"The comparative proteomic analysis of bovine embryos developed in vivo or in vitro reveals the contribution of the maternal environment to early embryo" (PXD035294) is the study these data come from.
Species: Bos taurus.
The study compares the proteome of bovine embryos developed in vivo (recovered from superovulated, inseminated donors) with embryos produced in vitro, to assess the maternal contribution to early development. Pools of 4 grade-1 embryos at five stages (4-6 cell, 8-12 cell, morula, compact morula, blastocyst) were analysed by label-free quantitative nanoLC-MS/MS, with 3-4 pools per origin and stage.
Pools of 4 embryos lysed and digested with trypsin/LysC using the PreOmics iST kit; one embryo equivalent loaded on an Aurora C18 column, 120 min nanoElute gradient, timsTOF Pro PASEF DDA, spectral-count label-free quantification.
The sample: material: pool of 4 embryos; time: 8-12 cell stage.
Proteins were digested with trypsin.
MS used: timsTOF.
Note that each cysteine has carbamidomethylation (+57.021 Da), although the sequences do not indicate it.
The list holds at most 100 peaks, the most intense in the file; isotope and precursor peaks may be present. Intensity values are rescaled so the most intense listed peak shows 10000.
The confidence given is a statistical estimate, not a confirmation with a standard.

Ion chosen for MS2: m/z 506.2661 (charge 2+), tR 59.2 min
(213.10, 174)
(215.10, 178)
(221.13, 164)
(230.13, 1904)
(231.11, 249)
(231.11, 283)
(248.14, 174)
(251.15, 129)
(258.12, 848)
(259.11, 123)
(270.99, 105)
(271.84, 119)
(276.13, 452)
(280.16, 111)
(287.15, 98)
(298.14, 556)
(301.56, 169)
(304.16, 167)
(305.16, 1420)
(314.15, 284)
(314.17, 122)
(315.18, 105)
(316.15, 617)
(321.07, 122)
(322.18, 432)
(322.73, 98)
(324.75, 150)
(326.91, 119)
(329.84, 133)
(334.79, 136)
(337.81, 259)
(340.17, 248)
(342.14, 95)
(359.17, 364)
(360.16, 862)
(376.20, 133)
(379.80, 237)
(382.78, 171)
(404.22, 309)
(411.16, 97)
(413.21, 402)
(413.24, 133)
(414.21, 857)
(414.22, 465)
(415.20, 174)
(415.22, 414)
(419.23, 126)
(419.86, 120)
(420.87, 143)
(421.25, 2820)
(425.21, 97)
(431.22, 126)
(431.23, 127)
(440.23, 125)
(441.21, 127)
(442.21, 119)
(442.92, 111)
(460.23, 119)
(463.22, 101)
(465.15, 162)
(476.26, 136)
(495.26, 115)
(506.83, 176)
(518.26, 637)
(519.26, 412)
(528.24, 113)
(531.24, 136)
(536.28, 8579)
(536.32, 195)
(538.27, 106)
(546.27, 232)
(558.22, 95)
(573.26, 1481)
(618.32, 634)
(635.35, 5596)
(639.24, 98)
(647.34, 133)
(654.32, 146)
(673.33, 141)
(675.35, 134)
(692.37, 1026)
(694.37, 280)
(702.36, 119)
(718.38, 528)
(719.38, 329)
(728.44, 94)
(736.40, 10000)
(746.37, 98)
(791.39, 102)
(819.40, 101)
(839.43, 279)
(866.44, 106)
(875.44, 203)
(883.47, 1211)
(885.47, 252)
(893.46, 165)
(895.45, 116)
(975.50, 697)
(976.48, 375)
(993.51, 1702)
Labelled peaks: 322.18: y2 +FR, 421.25: y3 +V, 536.28: y4 +D, 635.35: y5 +V, 736.40: y6 +T, 883.47: y7 +F, 276.13: b2 +QF, 305.16: y2-NH3, 404.22: y3-NH3, 618.32: y5-NH3, 718.38: y6-H2O, 866.44: y7-NH3, 258.12: b2-H2O, 259.11: b2-NH3, 359.17: b3-H2O, 360.16: b3-NH3, 573.26: b5-H2O, 819.40: b7-H2O, 248.14: a2, 215.10: internal-VD, 298.14: internal-TVD-H2O, 314.17: internal-VDV, 316.15: internal-TVD, 719.38: y6-H2O 13C
First choice: QFTVDVFR
Match confidence: 99%
Modifications: none; Formula: C47H70N12O13; Error: -0.9 ppm; Backbone bonds with an ion: 6 of 7; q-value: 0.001; Source protein: Zona pellucida sperm-binding protein 3 (ZP3, P48830); Protein positions: 261-268; Neutral mass: 1010.518 Da; Termini: one end was not made by the enzyme; Order taken from the database: F7-R8